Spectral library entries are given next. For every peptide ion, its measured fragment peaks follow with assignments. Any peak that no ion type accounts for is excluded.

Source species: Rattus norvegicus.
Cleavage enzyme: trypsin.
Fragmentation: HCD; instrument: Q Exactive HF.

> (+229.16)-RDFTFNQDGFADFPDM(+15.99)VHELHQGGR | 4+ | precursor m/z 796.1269
(110.072, 519) Imm-H
(120.081, 498) Imm-F
(175.119, 200) y1
(230.171, 173) intact tag
(251.153, 132) b2^2
(289.162, 170) y3
(417.221, 215) y4
(467.237, 387) y8^2
(554.281, 405) y5
(569.797, 162) b7^2
(627.310, 787) b8^2
(655.822, 255) b9^2
(664.332, 172) y12-CH4SO^2
(667.364, 427) y6
(696.330, 208) y12^2
(729.352, 238) b10^2
(737.864, 224) y13-CH4SO^2
(769.864, 216) y13^2
(780.125, 603) p-CH4SO^4
(780.376, 976) p-CH4SO^4 iso1
(780.627, 870) p-CH4SO^4 iso2
(791.872, 188) p-NH3^4
(792.120, 249) p-NH3^4 iso1
(822.388, 999) b12^2
(895.923, 313) b13^2
(933.463, 590) y8
(1001.960, 359) b15^2
Estimated probability: 99%

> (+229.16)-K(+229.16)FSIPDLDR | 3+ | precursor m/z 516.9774
(120.081, 399) Imm-F
(158.093, 95) y1-NH3
(175.119, 999) y1
(230.171, 778) intact tag
(403.230, 607) y3
(411.269, 417) b3^2
(467.810, 259) b4^2
(573.851, 828) b6^2
(615.312, 295) y5
(687.905, 359) b8^2
Estimated probability: 99%

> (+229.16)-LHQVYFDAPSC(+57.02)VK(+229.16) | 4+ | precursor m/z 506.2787
(110.072, 77) Imm-H
(120.081, 156) Imm-F
(133.043, 261) Imm-C(cam)
(136.076, 168) Imm-Y
(230.170, 209) intact tag
(304.690, 409) b3^2
(343.255, 87) b1
(354.224, 457) b4^2
(376.276, 999) y1
(426.168, 121) int(YFD)
(435.757, 241) b5^2
(475.345, 532) y2
(480.316, 198) b2
(566.804, 685) b7^2
(602.318, 99) b8^2
(608.374, 193) b3
(635.377, 238) y3
(707.441, 234) b4
(722.412, 172) y4
(870.508, 95) b5
Estimated probability: 99%

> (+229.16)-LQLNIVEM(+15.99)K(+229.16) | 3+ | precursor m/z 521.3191
(101.071, 74) Imm-Q
(228.135, 108) int(LN)
(230.171, 321) intact tag
(343.254, 159) b1
(376.276, 859) y1
(459.314, 215) y2-CH4SO
(471.315, 403) b2
(523.310, 192) y2
(584.398, 250) b3
(588.356, 557) y3-CH4SO
(652.354, 408) y3
(670.447, 66) a4
(687.425, 191) y4-CH4SO
(698.441, 999) b4
(751.424, 113) y4
(783.535, 78) a5
(811.525, 370) b5
Estimated probability: 99%

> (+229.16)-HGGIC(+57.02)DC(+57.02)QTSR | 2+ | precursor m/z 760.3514
(158.092, 86) y1-NH3
(175.119, 311) y1
(230.171, 987) intact tag
(262.150, 84) y2
(339.234, 213) a1
(363.201, 97) y3
(367.229, 715) b1
(424.250, 94) b2
(481.273, 147) b3
(594.357, 173) b4
(620.771, 71) b9-H2O^2
(634.266, 69) y5-NH3
(651.289, 999) y5
(751.347, 270) p-H2O^2
(869.416, 698) b6
(926.346, 100) y7
(1096.450, 129) y9
(1153.472, 812) y10
Estimated probability: 99%

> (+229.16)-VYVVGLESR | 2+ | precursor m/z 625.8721
(136.076, 636) Imm-Y
(158.093, 155) y1-NH3
(175.119, 583) y1
(230.171, 999) intact tag
(262.151, 392) y2
(329.239, 206) b1
(591.370, 184) b3
(747.466, 131) b5
(922.503, 219) y8
Estimated probability: 99%